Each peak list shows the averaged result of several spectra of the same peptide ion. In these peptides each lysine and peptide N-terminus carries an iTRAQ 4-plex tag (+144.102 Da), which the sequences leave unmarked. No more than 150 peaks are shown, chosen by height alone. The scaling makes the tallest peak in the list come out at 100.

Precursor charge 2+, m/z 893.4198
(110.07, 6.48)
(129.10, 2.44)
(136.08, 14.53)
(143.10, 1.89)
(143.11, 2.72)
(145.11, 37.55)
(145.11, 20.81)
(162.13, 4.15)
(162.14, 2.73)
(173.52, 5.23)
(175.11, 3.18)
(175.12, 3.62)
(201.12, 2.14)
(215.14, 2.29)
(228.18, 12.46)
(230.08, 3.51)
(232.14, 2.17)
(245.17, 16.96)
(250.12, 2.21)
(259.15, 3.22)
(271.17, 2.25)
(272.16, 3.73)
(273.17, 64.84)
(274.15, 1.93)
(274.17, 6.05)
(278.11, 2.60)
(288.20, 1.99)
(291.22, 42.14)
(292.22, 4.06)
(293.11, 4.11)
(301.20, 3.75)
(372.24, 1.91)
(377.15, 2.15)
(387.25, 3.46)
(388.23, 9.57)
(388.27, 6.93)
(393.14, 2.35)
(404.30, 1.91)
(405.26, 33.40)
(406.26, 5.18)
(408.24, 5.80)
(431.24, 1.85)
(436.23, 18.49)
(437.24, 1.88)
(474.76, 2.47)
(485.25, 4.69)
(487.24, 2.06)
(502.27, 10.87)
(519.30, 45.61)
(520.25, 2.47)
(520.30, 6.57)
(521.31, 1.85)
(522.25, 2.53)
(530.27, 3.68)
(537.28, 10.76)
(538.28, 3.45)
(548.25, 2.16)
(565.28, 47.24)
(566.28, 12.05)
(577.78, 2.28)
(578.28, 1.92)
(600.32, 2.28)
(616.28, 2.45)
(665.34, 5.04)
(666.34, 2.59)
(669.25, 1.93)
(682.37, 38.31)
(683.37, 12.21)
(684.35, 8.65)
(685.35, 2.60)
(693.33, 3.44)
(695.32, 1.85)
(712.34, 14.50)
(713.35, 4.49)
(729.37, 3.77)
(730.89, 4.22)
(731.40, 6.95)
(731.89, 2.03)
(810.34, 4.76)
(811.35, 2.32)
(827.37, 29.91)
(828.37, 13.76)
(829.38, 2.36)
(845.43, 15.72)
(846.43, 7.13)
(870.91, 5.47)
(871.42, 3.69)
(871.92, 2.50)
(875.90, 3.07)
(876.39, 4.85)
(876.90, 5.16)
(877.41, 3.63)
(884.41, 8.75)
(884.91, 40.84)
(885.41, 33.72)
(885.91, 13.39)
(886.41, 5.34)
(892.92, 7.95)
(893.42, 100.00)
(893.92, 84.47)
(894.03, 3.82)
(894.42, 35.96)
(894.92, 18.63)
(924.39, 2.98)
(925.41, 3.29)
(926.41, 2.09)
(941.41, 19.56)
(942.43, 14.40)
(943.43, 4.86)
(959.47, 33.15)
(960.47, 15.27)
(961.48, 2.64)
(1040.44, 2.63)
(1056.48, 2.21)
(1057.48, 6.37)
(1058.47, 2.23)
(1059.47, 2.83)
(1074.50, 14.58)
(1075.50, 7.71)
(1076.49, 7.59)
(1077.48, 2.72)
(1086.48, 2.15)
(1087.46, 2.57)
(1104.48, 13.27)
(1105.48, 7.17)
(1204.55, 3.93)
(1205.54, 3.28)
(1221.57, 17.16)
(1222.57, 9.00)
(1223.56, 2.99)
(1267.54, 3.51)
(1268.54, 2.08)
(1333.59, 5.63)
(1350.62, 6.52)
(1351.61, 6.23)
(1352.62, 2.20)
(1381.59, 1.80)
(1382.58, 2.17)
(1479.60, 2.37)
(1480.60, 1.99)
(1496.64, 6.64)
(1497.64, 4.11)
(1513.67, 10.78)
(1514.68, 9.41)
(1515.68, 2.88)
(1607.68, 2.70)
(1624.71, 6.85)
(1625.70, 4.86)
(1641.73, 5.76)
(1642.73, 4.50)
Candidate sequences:
1. QYEFDNYYNNK (99%)
PTMs: only the fixed ones
Calculated mass: 1784.8249 Da
Share of listed intensity explained: 84%
Backbone bonds with an ion: 10 of 10
Residues the ladder does not order: none
Marked peaks: 893.42 is prec 2+, 893.92 is prec 2+ M+1, 273.17 is b1, 565.28 is b3, 519.30 is y3, 291.22 is y1, 884.91 is prec-NH3 2+, 682.37 is y4, 145.11 is cleaved tag, 894.42 is prec 2+ M+2, 885.41 is prec-NH3 2+ M+1, 405.26 is y2, 959.47 is y6, 827.37 is b5, 941.41 is b6, 894.92 is prec 2+ M+3, 436.23 is b2, 1221.57 is y8, 245.17 is a1, 845.43 is y5, 960.47 is y6 M+1, 1074.50 is y7, 136.08 is immonium Y, 712.34 is b4, 942.43 is b6 M+1, 828.37 is b5 M+1, 885.91 is prec-NH3 2+ M+2, 1104.48 is b7, 683.37 is y4 M+1, 566.28 is b3 M+1, 502.27 is y3-NH3, 1513.67 is y10, 537.28 is a3, 388.23 is y2-NH3, 1514.68 is y10 M+1, 1222.57 is y8 M+1, 884.41 is prec-H2O 2+, 684.35 is a4, 1075.50 is y7 M+1, 1076.49 is a7, 1105.48 is b7 M+1, 846.43 is y5 M+1, 1496.64 is y10-NH3, 520.30 is y3 M+1, 1350.62 is y9, 1057.48 is y7-NH3, 1351.61 is y9 M+1, 274.17 is b1 M+1, 408.24 is a2, 1333.59 is y9-NH3, 886.41 is prec-NH3 2+ M+3, 406.26 is y2 M+1, 665.34 is y4-NH3, 943.43 is b6 M+2, 810.34 is b5-NH3, 713.35 is b4 M+1, 293.11 is int(YE), 1497.64 is y10-NH3 M+1, 292.22 is y1 M+1, 1204.55 is y8-NH3, 1267.54 is b8, 230.08 is int(DN), 387.25 is y2-H2O, 538.28 is a3 M+1, 925.41 is b6-NH3 M+1, 1205.54 is y8-NH3 M+1, 1223.56 is y8 M+2, 924.39 is b6-NH3, 1515.68 is y10 M+2, 1059.47 is y7-NH3 M+2, 1077.48 is a7 M+1, 961.48 is y6 M+2, 278.11 is int(NY), 685.35 is a4 M+1, 666.34 is y4-NH3 M+1, 829.38 is b5 M+2, 393.14 is int(DNY), 811.35 is b5-NH3 M+1, 1058.47 is y7-NH3 M+1, 1056.48 is y7-H2O, 250.12 is int(NY-CO), 1352.62 is y9 M+2, 1382.58 is b9 M+1, 548.25 is b3-NH3, 377.15 is int(FDN), 926.41 is b6-NH3 M+2, 1268.54 is b8 M+1, 437.24 is b2 M+1, 521.31 is y3 M+2, 695.32 is b4-NH3, 1381.59 is b9

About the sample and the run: Sample source (organism): Plasmodium falciparum. Note that fragmentation was by HCD.